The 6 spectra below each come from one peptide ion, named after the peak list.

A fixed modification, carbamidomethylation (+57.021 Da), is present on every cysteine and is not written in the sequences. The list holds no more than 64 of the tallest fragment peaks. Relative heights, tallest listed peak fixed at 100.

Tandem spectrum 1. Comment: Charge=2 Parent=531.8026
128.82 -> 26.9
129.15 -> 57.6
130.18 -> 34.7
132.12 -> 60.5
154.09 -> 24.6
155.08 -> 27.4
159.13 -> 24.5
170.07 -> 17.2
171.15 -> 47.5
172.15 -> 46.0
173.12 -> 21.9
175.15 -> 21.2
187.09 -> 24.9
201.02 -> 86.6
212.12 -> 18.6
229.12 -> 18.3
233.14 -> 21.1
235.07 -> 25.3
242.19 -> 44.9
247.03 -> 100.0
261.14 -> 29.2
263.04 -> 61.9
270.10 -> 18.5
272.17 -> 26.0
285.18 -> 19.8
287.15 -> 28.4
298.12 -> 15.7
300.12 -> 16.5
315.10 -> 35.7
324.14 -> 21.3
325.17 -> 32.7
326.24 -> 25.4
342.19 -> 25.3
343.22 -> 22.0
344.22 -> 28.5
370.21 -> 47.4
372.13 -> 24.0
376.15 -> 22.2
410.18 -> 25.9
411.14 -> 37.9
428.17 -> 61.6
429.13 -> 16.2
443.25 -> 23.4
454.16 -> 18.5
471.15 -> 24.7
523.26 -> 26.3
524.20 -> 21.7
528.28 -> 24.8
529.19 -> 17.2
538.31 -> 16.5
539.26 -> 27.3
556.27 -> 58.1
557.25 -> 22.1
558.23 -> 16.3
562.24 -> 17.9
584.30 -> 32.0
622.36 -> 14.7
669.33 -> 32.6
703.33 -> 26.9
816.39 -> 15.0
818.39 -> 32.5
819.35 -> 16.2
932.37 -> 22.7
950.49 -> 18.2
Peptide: IKQWLFDI - 99%
Explained intensity: 28% | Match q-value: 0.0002 | Measured neutral mass: 1061.591 Da | Order not shown by the fragments: I1-K2
Fragment assignments:
128.82 -> 26.9 (?)
129.15 -> 57.6 (?)
130.18 -> 34.7 (?)
132.12 -> 60.5 (y1)
154.09 -> 24.6 (?)
155.08 -> 27.4 (?)
159.13 -> 24.5 (imm. W)
170.07 -> 17.2 (?)
171.15 -> 47.5 (?)
172.15 -> 46.0 (?)
173.12 -> 21.9 (?)
175.15 -> 21.2 (?)
187.09 -> 24.9 (?)
201.02 -> 86.6 (?)
212.12 -> 18.6 (?)
229.12 -> 18.3 (y2-18)
233.14 -> 21.1 (?)
235.07 -> 25.3 (?)
242.19 -> 44.9 (b2)
247.03 -> 100.0 (y2)
261.14 -> 29.2 (?)
263.04 -> 61.9 (?)
270.10 -> 18.5 (?)
272.17 -> 26.0 (?)
285.18 -> 19.8 (?)
287.15 -> 28.4 (?)
298.12 -> 15.7 (?)
300.12 -> 16.5 (?)
315.10 -> 35.7 (?)
324.14 -> 21.3 (?)
325.17 -> 32.7 (?)
326.24 -> 25.4 (?)
342.19 -> 25.3 (a3)
343.22 -> 22.0 (?)
344.22 -> 28.5 (?)
370.21 -> 47.4 (b3)
372.13 -> 24.0 (?)
376.15 -> 22.2 (y3-18)
410.18 -> 25.9 (?)
411.14 -> 37.9 (?)
428.17 -> 61.6 (?)
429.13 -> 16.2 (?)
443.25 -> 23.4 (?)
454.16 -> 18.5 (?)
471.15 -> 24.7 (?)
523.26 -> 26.3 (?)
524.20 -> 21.7 (?)
528.28 -> 24.8 (a4)
529.19 -> 17.2 (?)
538.31 -> 16.5 (b4-18)
539.26 -> 27.3 (b4-17)
556.27 -> 58.1 (b4)
557.25 -> 22.1 (b4 M+1)
558.23 -> 16.3 (?)
562.24 -> 17.9 (?)
584.30 -> 32.0 (?)
622.36 -> 14.7 (?)
669.33 -> 32.6 (b5)
703.33 -> 26.9 (?)
816.39 -> 15.0 (b6)
818.39 -> 32.5 (?)
819.35 -> 16.2 (?)
932.37 -> 22.7 (?)
950.49 -> 18.2 (?)

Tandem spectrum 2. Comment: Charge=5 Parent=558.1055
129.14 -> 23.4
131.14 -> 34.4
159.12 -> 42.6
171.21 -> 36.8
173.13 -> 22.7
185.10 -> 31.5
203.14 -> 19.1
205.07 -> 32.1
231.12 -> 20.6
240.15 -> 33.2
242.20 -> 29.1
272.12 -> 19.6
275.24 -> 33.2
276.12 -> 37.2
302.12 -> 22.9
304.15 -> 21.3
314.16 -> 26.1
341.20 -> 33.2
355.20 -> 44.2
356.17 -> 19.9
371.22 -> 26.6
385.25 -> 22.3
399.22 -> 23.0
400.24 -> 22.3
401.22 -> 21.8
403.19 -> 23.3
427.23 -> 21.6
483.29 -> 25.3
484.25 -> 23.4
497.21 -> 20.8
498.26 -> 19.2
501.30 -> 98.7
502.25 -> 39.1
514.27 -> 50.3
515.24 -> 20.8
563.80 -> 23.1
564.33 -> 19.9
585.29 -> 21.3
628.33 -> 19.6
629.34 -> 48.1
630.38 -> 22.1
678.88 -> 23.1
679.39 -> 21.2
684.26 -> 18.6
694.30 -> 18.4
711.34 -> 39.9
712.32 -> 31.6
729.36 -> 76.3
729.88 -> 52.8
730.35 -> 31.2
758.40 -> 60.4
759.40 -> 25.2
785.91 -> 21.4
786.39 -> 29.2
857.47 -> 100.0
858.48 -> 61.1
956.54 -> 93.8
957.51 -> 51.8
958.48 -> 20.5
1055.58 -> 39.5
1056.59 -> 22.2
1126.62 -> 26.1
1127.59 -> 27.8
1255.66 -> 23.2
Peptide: SALQNAGSIAGM(ox)VLTTEAVVVEKPEKK - 99%
Explained intensity: 55% | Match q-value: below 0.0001 | Measured neutral mass: 2785.491 Da | Order not shown by the fragments: S1-A2, Q4-N5, G7-V13, P24-E25
Fragment assignments:
129.14 -> 23.4 (?)
131.14 -> 34.4 (a2)
159.12 -> 42.6 (b2)
171.21 -> 36.8 (?)
173.13 -> 22.7 (?)
185.10 -> 31.5 (?)
203.14 -> 19.1 (?)
205.07 -> 32.1 (?)
231.12 -> 20.6 (?)
240.15 -> 33.2 (?)
242.20 -> 29.1 (?)
272.12 -> 19.6 (b3)
275.24 -> 33.2 (y2)
276.12 -> 37.2 (?)
302.12 -> 22.9 (?)
304.15 -> 21.3 (?)
314.16 -> 26.1 (?)
341.20 -> 33.2 (?)
355.20 -> 44.2 (?)
356.17 -> 19.9 (?)
371.22 -> 26.6 (?)
385.25 -> 22.3 (?)
399.22 -> 23.0 (?)
400.24 -> 22.3 (?)
401.22 -> 21.8 (?)
403.19 -> 23.3 (?)
427.23 -> 21.6 (?)
483.29 -> 25.3 (y4-18)
484.25 -> 23.4 (?)
497.21 -> 20.8 (b5-17)
498.26 -> 19.2 (?)
501.30 -> 98.7 (y4)
502.25 -> 39.1 (y4 M+1)
514.27 -> 50.3 (b5)
515.24 -> 20.8 (b5 M+1)
563.80 -> 23.1 (y10^2)
564.33 -> 19.9 (?)
585.29 -> 21.3 (b6)
628.33 -> 19.6 (y11^2)
629.34 -> 48.1 (y5)
630.38 -> 22.1 (y5 M+1)
678.88 -> 23.1 (y12^2)
679.39 -> 21.2 (?)
684.26 -> 18.6 (?)
694.30 -> 18.4 (?)
711.34 -> 39.9 (b8-18)
712.32 -> 31.6 (?)
729.36 -> 76.3 (?)
729.88 -> 52.8 (y13^2)
730.35 -> 31.2 (?)
758.40 -> 60.4 (y6)
759.40 -> 25.2 (y6 M+1)
785.91 -> 21.4 (?)
786.39 -> 29.2 (y14^2)
857.47 -> 100.0 (y7)
858.48 -> 61.1 (y7 M+1)
956.54 -> 93.8 (y8)
957.51 -> 51.8 (y8 M+1)
958.48 -> 20.5 (?)
1055.58 -> 39.5 (y9)
1056.59 -> 22.2 (y9 M+1)
1126.62 -> 26.1 (y10)
1127.59 -> 27.8 (?)
1255.66 -> 23.2 (y11)

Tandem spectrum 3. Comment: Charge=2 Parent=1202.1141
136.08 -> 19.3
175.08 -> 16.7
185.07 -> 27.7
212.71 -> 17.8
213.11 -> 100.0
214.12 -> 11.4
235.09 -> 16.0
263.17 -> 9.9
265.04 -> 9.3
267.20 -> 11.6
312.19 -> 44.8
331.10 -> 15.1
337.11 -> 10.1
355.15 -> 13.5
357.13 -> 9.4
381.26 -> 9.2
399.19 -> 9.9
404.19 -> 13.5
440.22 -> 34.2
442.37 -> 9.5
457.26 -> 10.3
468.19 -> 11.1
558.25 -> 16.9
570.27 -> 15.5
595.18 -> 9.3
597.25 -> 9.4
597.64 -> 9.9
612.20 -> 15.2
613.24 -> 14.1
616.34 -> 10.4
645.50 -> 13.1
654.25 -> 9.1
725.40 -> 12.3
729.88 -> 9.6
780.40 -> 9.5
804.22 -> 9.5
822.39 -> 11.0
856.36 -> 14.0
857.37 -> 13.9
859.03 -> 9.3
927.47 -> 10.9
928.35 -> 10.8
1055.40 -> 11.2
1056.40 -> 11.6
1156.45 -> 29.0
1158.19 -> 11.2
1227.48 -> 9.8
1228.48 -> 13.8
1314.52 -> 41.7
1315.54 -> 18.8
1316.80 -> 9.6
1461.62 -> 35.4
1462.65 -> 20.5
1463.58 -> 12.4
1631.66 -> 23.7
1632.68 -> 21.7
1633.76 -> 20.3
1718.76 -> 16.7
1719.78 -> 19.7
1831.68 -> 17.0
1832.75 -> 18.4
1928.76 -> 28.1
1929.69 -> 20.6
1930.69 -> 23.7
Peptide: IVVYPLSGLFSATQAMINCYR - 99%
Explained intensity: 56% | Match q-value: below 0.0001 | Measured neutral mass: 2402.214 Da | Order not shown by the fragments: I1-V2, G8-L9, N18-Y20
Fragment assignments:
136.08 -> 19.3 (imm. Y)
175.08 -> 16.7 (y1)
185.07 -> 27.7 (a2)
212.71 -> 17.8 (?)
213.11 -> 100.0 (b2)
214.12 -> 11.4 (?)
235.09 -> 16.0 (?)
263.17 -> 9.9 (?)
265.04 -> 9.3 (?)
267.20 -> 11.6 (?)
312.19 -> 44.8 (b3)
331.10 -> 15.1 (?)
337.11 -> 10.1 (?)
355.15 -> 13.5 (?)
357.13 -> 9.4 (?)
381.26 -> 9.2 (?)
399.19 -> 9.9 (?)
404.19 -> 13.5 (?)
440.22 -> 34.2 (?)
442.37 -> 9.5 (?)
457.26 -> 10.3 (b4-18)
468.19 -> 11.1 (?)
558.25 -> 16.9 (?)
570.27 -> 15.5 (?)
595.18 -> 9.3 (y4-17)
597.25 -> 9.4 (?)
597.64 -> 9.9 (?)
612.20 -> 15.2 (y4)
613.24 -> 14.1 (?)
616.34 -> 10.4 (?)
645.50 -> 13.1 (?)
654.25 -> 9.1 (?)
725.40 -> 12.3 (y5)
729.88 -> 9.6 (?)
780.40 -> 9.5 (?)
804.22 -> 9.5 (?)
822.39 -> 11.0 (?)
856.36 -> 14.0 (y6)
857.37 -> 13.9 (?)
859.03 -> 9.3 (?)
927.47 -> 10.9 (y7)
928.35 -> 10.8 (?)
1055.40 -> 11.2 (y8)
1056.40 -> 11.6 (?)
1156.45 -> 29.0 (y9)
1158.19 -> 11.2 (?)
1227.48 -> 9.8 (y10)
1228.48 -> 13.8 (?)
1314.52 -> 41.7 (y11)
1315.54 -> 18.8 (y11 M+1)
1316.80 -> 9.6 (?)
1461.62 -> 35.4 (y12)
1462.65 -> 20.5 (y12 M+1)
1463.58 -> 12.4 (?)
1631.66 -> 23.7 (y14)
1632.68 -> 21.7 (y14 M+1)
1633.76 -> 20.3 (?)
1718.76 -> 16.7 (y15)
1719.78 -> 19.7 (y15 M+1)
1831.68 -> 17.0 (y16)
1832.75 -> 18.4 (y16 M+1)
1928.76 -> 28.1 (y17)
1929.69 -> 20.6 (y17 M+1)
1930.69 -> 23.7 (?)

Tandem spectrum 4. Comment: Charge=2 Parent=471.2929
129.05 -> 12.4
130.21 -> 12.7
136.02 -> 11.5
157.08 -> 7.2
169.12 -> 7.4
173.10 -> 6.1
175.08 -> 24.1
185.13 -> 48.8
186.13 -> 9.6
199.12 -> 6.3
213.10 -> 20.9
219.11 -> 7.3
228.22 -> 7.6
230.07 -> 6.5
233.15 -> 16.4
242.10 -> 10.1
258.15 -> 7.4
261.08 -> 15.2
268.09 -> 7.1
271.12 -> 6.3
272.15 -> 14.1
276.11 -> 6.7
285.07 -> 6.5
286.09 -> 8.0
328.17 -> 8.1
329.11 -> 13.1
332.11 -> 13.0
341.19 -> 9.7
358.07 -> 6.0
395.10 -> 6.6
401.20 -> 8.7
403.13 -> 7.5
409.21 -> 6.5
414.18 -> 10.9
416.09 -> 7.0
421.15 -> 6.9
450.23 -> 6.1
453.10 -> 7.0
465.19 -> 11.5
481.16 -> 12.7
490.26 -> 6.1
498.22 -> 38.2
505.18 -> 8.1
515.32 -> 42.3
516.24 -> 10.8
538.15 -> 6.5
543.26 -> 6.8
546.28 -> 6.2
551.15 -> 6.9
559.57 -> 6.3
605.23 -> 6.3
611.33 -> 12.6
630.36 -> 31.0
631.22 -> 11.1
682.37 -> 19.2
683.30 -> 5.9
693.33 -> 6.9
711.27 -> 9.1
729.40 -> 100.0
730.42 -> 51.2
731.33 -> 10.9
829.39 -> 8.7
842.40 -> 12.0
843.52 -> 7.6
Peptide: VIVDNLIR - 99%
Explained intensity: 46% | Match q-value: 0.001 | Measured neutral mass: 940.571 Da | Order not shown by the fragments: none
Fragment assignments:
129.05 -> 12.4 (?)
130.21 -> 12.7 (?)
136.02 -> 11.5 (?)
157.08 -> 7.2 (y1-18)
169.12 -> 7.4 (?)
173.10 -> 6.1 (?)
175.08 -> 24.1 (y1)
185.13 -> 48.8 (a2)
186.13 -> 9.6 (?)
199.12 -> 6.3 (?)
213.10 -> 20.9 (b2)
219.11 -> 7.3 (?)
228.22 -> 7.6 (?)
230.07 -> 6.5 (?)
233.15 -> 16.4 (?)
242.10 -> 10.1 (?)
258.15 -> 7.4 (y4^2)
261.08 -> 15.2 (?)
268.09 -> 7.1 (?)
271.12 -> 6.3 (y2-17)
272.15 -> 14.1 (?)
276.11 -> 6.7 (?)
285.07 -> 6.5 (?)
286.09 -> 8.0 (?)
328.17 -> 8.1 (?)
329.11 -> 13.1 (?)
332.11 -> 13.0 (?)
341.19 -> 9.7 (?)
358.07 -> 6.0 (?)
395.10 -> 6.6 (?)
401.20 -> 8.7 (y3)
403.13 -> 7.5 (?)
409.21 -> 6.5 (b4-18)
414.18 -> 10.9 (?)
416.09 -> 7.0 (?)
421.15 -> 6.9 (?)
450.23 -> 6.1 (?)
453.10 -> 7.0 (?)
465.19 -> 11.5 (?)
481.16 -> 12.7 (?)
490.26 -> 6.1 (?)
498.22 -> 38.2 (?)
505.18 -> 8.1 (?)
515.32 -> 42.3 (y4)
516.24 -> 10.8 (y4 M+1)
538.15 -> 6.5 (?)
543.26 -> 6.8 (?)
546.28 -> 6.2 (?)
551.15 -> 6.9 (?)
559.57 -> 6.3 (?)
605.23 -> 6.3 (?)
611.33 -> 12.6 (?)
630.36 -> 31.0 (y5)
631.22 -> 11.1 (y5 M+1)
682.37 -> 19.2 (?)
683.30 -> 5.9 (?)
693.33 -> 6.9 (?)
711.27 -> 9.1 (?)
729.40 -> 100.0 (y6)
730.42 -> 51.2 (y6 M+1)
731.33 -> 10.9 (?)
829.39 -> 8.7 (?)
842.40 -> 12.0 (y7)
843.52 -> 7.6 (y7 M+1)

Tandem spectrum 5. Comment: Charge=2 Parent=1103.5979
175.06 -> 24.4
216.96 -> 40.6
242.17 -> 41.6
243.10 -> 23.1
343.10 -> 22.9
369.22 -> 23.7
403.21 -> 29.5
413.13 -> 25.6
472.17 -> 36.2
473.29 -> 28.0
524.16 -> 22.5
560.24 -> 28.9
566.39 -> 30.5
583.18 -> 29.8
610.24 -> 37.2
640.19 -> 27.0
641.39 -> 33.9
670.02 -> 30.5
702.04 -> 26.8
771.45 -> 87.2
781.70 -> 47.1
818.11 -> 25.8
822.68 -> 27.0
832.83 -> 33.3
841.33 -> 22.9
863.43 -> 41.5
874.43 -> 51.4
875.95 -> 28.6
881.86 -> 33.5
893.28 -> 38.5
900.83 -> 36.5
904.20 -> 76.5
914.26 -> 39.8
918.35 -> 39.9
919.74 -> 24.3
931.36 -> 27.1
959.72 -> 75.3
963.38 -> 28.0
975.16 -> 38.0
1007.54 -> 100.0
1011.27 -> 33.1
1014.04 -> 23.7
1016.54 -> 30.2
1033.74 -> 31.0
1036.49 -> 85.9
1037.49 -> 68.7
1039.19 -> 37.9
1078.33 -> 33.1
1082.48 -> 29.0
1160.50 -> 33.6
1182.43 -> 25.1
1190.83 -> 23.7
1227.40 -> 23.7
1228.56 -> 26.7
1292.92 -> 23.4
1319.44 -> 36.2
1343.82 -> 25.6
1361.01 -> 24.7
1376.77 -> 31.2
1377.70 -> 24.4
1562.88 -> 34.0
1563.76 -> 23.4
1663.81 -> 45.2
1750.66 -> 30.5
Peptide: LQETATSVNLIHQNALQAVR - 99%
Explained intensity: 28% | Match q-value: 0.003 | Measured neutral mass: 2205.181 Da | Order not shown by the fragments: L1-Q2, S7-V8, N9-I11, H12-Q13, N14-L16, A18-V19
Fragment assignments:
175.06 -> 24.4 (y1)
216.96 -> 40.6 (?)
242.17 -> 41.6 (b2)
243.10 -> 23.1 (?)
343.10 -> 22.9 (a3)
369.22 -> 23.7 (?)
403.21 -> 29.5 (?)
413.13 -> 25.6 (?)
472.17 -> 36.2 (b4)
473.29 -> 28.0 (y4)
524.16 -> 22.5 (?)
560.24 -> 28.9 (?)
566.39 -> 30.5 (?)
583.18 -> 29.8 (?)
610.24 -> 37.2 (?)
640.19 -> 27.0 (?)
641.39 -> 33.9 (?)
670.02 -> 30.5 (?)
702.04 -> 26.8 (?)
771.45 -> 87.2 (y7)
781.70 -> 47.1 (?)
818.11 -> 25.8 (?)
822.68 -> 27.0 (?)
832.83 -> 33.3 (?)
841.33 -> 22.9 (?)
863.43 -> 41.5 (?)
874.43 -> 51.4 (?)
875.95 -> 28.6 (?)
881.86 -> 33.5 (?)
893.28 -> 38.5 (?)
900.83 -> 36.5 (?)
904.20 -> 76.5 (?)
914.26 -> 39.8 (?)
918.35 -> 39.9 (y17^2)
919.74 -> 24.3 (?)
931.36 -> 27.1 (b17^2)
959.72 -> 75.3 (?)
963.38 -> 28.0 (?)
975.16 -> 38.0 (?)
1007.54 -> 100.0 (?)
1011.27 -> 33.1 (?)
1014.04 -> 23.7 (?)
1016.54 -> 30.2 (b19^2)
1033.74 -> 31.0 (?)
1036.49 -> 85.9 (y9)
1037.49 -> 68.7 (y9 M+1)
1039.19 -> 37.9 (?)
1078.33 -> 33.1 (?)
1082.48 -> 29.0 (?)
1160.50 -> 33.6 (?)
1182.43 -> 25.1 (?)
1190.83 -> 23.7 (?)
1227.40 -> 23.7 (?)
1228.56 -> 26.7 (?)
1292.92 -> 23.4 (?)
1319.44 -> 36.2 (?)
1343.82 -> 25.6 (?)
1361.01 -> 24.7 (?)
1376.77 -> 31.2 (y12)
1377.70 -> 24.4 (y12 M+1)
1562.88 -> 34.0 (y14)
1563.76 -> 23.4 (y14 M+1)
1663.81 -> 45.2 (y15)
1750.66 -> 30.5 (?)

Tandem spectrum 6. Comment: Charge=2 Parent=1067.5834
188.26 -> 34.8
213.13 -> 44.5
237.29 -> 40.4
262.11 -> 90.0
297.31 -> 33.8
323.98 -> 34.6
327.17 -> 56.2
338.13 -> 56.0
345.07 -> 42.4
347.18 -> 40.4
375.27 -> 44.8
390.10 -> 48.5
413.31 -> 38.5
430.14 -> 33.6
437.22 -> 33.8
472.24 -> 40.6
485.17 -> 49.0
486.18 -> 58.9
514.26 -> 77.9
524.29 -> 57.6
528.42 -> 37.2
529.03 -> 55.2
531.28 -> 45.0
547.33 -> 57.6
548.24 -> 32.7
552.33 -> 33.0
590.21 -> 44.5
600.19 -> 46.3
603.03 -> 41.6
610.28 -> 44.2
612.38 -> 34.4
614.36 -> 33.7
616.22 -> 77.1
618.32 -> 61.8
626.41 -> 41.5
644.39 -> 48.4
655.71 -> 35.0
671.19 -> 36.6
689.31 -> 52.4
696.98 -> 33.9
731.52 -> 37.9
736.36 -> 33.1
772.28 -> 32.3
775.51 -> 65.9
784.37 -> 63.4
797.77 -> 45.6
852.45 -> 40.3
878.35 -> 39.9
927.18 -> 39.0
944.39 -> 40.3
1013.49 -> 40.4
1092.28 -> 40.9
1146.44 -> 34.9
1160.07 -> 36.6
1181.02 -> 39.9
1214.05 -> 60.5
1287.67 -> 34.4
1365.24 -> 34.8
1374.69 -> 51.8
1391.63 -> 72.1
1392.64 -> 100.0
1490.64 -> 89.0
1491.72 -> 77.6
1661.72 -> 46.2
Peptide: GFGVLGIVSGTLACLAASEAIK - 90%
Explained intensity: 20% | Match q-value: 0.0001 | Measured neutral mass: 2133.152 Da | Order not shown by the fragments: G1-G3, V4-G6, S9-L15, S18-K22
Fragment assignments:
188.26 -> 34.8 (?)
213.13 -> 44.5 (?)
237.29 -> 40.4 (?)
262.11 -> 90.0 (b3)
297.31 -> 33.8 (?)
323.98 -> 34.6 (?)
327.17 -> 56.2 (?)
338.13 -> 56.0 (?)
345.07 -> 42.4 (?)
347.18 -> 40.4 (?)
375.27 -> 44.8 (?)
390.10 -> 48.5 (?)
413.31 -> 38.5 (?)
430.14 -> 33.6 (?)
437.22 -> 33.8 (?)
472.24 -> 40.6 (?)
485.17 -> 49.0 (?)
486.18 -> 58.9 (?)
514.26 -> 77.9 (?)
524.29 -> 57.6 (?)
528.42 -> 37.2 (?)
529.03 -> 55.2 (?)
531.28 -> 45.0 (b6)
547.33 -> 57.6 (y5)
548.24 -> 32.7 (?)
552.33 -> 33.0 (?)
590.21 -> 44.5 (?)
600.19 -> 46.3 (?)
603.03 -> 41.6 (?)
610.28 -> 44.2 (?)
612.38 -> 34.4 (?)
614.36 -> 33.7 (?)
616.22 -> 77.1 (?)
618.32 -> 61.8 (y6)
626.41 -> 41.5 (?)
644.39 -> 48.4 (b7)
655.71 -> 35.0 (?)
671.19 -> 36.6 (?)
689.31 -> 52.4 (y7)
696.98 -> 33.9 (?)
731.52 -> 37.9 (?)
736.36 -> 33.1 (?)
772.28 -> 32.3 (?)
775.51 -> 65.9 (?)
784.37 -> 63.4 (?)
797.77 -> 45.6 (?)
852.45 -> 40.3 (?)
878.35 -> 39.9 (?)
927.18 -> 39.0 (?)
944.39 -> 40.3 (?)
1013.49 -> 40.4 (?)
1092.28 -> 40.9 (?)
1146.44 -> 34.9 (?)
1160.07 -> 36.6 (?)
1181.02 -> 39.9 (?)
1214.05 -> 60.5 (?)
1287.67 -> 34.4 (?)
1365.24 -> 34.8 (?)
1374.69 -> 51.8 (?)
1391.63 -> 72.1 (y14)
1392.64 -> 100.0 (?)
1490.64 -> 89.0 (y15)
1491.72 -> 77.6 (y15 M+1)
1661.72 -> 46.2 (?)

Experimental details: The origin of the sample is Trichodesmium erythraeum IMS101. The sample: strain: IMS101. Protein digestion was performed with trypsin. The mass spectrometer was Orbitrap Fusion. MS2 resolution: low (0.5 m/z tolerance).